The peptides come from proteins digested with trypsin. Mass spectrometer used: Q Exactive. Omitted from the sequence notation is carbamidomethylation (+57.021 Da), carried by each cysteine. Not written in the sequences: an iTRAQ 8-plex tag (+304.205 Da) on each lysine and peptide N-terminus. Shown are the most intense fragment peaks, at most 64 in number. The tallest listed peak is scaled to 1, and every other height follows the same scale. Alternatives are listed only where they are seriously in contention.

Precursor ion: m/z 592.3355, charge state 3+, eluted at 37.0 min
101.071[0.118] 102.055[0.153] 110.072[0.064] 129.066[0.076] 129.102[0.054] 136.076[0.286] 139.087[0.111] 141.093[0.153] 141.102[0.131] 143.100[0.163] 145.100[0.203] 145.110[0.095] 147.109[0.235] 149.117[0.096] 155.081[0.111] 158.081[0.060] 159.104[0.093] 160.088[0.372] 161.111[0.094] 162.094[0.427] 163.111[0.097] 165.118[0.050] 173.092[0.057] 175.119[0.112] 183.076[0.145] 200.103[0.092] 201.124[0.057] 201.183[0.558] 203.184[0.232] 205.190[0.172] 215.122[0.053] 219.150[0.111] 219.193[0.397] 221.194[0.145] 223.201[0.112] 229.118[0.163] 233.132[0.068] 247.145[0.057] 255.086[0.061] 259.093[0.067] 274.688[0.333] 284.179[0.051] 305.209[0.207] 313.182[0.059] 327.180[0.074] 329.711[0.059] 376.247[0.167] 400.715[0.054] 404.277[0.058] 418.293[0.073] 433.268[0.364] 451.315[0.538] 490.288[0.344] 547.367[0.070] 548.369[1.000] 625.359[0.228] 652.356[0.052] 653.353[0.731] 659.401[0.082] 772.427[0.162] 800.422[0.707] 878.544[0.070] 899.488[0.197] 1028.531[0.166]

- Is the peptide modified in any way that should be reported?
  The answer is no.

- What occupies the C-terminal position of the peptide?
  That is lysine (K).

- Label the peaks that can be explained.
  451.315 = y1 +K, 548.369 = y2 +P, 274.688 = y2(2+), 433.268 = b1 +Q, 490.288 = b2 +G, 653.353 = b3 +Y, 800.422 = b4 +F, 899.488 = b5 +V, 1028.531 = b6 +E, 659.401 = y3-NH3, 625.359 = a3, 772.427 = a4, 200.103 = int AQ, 201.124 = int VE-CO, 219.150 = int FV-CO, 229.118 = int VE, 247.145 = int FV, 101.071 = imm(Q), 102.055 = imm(E), 136.076 = imm(Y), 305.209 = whole tag

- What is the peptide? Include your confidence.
  QGYFVEAQPK (99%)

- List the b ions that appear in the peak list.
  b1, b2, b3, b4, b5 and b6.

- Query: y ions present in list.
  y1 and y2.

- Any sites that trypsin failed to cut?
  None were missed.

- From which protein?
  Serum amyloid P-component (APCS, P02743), residues 140 to 149.